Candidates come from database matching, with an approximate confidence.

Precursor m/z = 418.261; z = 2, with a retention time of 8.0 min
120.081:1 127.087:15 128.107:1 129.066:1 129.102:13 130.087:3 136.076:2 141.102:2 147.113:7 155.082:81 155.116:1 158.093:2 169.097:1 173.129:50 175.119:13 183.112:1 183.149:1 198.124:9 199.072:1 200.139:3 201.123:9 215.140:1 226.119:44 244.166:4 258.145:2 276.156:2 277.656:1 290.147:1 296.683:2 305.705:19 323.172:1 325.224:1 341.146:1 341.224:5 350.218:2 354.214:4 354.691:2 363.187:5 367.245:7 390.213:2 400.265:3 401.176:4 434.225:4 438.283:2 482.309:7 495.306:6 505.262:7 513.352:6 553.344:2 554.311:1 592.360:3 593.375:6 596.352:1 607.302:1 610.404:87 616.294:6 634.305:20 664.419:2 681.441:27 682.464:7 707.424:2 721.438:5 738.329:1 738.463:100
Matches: {"PGAPLRPK": "90%"}
Modifications: none; Molecular formula: C38H66N12O9; Share of listed intensity explained: 72%; Bond coverage: 7 of 7
Matched peaks:
| m/z | ion |
|---|---|
| 147.113 | y1 |
| 244.166 | y2 |
| 400.265 | y3 |
| 513.352 | y4 |
| 610.404 | y5 |
| 305.705 | y5++ |
| 681.441 | y6 |
| 341.224 | y6++ |
| 738.463 | y7 |
| 155.082 | b2 |
| 226.119 | b3 |
| 323.172 | b4 |
| 592.360 | b6 |
| 296.683 | b6++ |
| 129.102 | y1-H2O |
| 130.087 | y1-NH3 |
| 593.375 | y5-NH3 |
| 664.419 | y6-NH3 |
| 721.438 | y7-NH3 |
| 127.087 | a2 |
| 198.124 | a3 |
| 129.066 | int(GA) |
| 141.102 | int(AP-CO) |
| 169.097 | int(AP) |
| 367.245 | int(PLR) |
| 438.283 | int(APLR) |

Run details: The digest was prepared with trypsin. The data were collected using HCD fragmentation.